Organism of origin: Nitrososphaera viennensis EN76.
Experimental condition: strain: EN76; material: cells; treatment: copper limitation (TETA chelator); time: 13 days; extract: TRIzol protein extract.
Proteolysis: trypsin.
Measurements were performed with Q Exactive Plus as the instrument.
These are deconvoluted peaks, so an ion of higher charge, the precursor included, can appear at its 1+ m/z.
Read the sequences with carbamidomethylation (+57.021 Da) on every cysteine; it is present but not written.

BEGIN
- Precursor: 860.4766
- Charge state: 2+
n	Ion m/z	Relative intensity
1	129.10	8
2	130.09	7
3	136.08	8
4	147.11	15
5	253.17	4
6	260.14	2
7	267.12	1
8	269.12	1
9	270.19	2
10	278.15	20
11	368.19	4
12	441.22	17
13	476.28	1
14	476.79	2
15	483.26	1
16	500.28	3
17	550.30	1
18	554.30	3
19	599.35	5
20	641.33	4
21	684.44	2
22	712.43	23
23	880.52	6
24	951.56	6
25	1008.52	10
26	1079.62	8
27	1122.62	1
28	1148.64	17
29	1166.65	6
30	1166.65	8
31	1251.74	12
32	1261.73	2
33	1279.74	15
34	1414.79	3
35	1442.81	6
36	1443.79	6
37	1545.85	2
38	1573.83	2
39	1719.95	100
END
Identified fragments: 147.11 -> y1, 278.15 -> y2, 441.22 -> y3, 554.30 -> y4, 641.33 -> y5, 1008.52 -> y9, 270.19 -> b2, 500.28 -> b4, 599.35 -> b5, 712.43 -> b6, 880.52 -> b8, 951.56 -> b9, 476.28 -> b9++, 1079.62 -> b10, 1166.65 -> b11, 1279.74 -> b12, 1442.81 -> b13, 1573.83 -> b14, 129.10 -> y1-H2O, 130.09 -> y1-NH3, 260.14 -> y2-H2O, 253.17 -> b2-NH3, 483.26 -> b4-NH3, 1148.64 -> b11-H2O, 1261.73 -> b12-H2O, 684.44 -> a6, 1251.74 -> a12, 1545.85 -> a14, 1719.95 -> precursor, 368.19 -> internal PAAQ, 136.08 -> immonium Y
Hits:
1. IRTEVLPAAQSIYMK - almost certain, 99%
Theoretical neutral mass: 1718.9389 Da; Precursor error: -0.2 ppm; Bonds covered: 11 of 14; From protein: 3-isopropylmalate dehydratase large subunit (leuC2, A0A060HQ52); Protein positions: 376-390; Organism: Nitrososphaera viennensis; Measured neutral mass: 1718.939 Da; Stretches of unproven order: I1-R2, T3-E4, P7-A8